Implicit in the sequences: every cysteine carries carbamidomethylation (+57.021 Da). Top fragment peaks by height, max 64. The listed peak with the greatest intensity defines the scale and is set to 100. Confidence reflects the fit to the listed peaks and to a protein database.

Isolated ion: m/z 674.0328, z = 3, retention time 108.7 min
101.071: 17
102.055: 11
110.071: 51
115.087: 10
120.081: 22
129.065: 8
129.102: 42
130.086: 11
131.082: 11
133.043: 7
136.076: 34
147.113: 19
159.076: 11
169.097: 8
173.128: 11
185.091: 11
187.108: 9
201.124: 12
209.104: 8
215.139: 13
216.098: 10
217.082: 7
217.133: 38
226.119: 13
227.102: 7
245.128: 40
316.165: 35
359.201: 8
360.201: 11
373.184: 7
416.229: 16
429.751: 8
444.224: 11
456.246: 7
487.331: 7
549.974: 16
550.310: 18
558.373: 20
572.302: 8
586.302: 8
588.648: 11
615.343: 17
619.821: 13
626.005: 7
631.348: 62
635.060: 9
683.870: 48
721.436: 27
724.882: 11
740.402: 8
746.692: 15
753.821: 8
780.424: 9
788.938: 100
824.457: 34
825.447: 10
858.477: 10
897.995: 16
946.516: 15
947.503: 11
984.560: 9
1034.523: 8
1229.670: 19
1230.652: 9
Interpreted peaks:
- y1 +K, 147.113
- y4 +LAR, 487.331
- y5 +A, 558.373
- y6 +Y, 721.436
- y7++ +H, 429.751
- y12, 1229.670
- y12++, 615.343
- y13++ +H, 683.870
- y14++ +L, 740.402
- y15++ +P, 788.938
- y16++ +A, 824.457
- y17++ +F, 897.995
- y18++ +P, 946.516
- y18+++, 631.348
- b2 +GA, 129.065
- b3 +P, 226.119
- b4 +F, 373.184
- b5 +A, 444.224
- y1-H2O, 129.102
- y1-NH3, 130.086
- y15-NH3++, 780.424
- a2, 101.071
- a5, 416.229
- int AP, 169.097
- int SL-CO, 173.128
- int SL, 201.124
- int PF-CO, 217.133
- int PF, 245.128
- int APF, 316.165
- imm. H, 110.071
- imm. F, 120.081
- imm. Y, 136.076
ID: GAPFAPLHGGGSLHYALARK
Estimated confidence: confident, 99%
Formula: C93H142N28O23
Calculated monoisotopic mass: 2019.0803 Da
Backbone bonds with an ion: 12 of 19
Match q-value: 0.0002
Source protein: Neurofilament heavy polypeptide (NEFH, P12036)
Residues: 12-31
Species: Homo sapiens
Peptide ends: one end was not made by the enzyme

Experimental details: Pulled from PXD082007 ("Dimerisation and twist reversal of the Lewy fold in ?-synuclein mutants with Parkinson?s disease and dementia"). The sample originates from Homo sapiens. Recorded for this sample: material: brain; extract: sarkosyl-insoluble fraction; method: label-free LC-MS/MS, Q Exactive Plus. Proteins were subjected to digestion with trypsin. Ion dissociation was performed by HCD.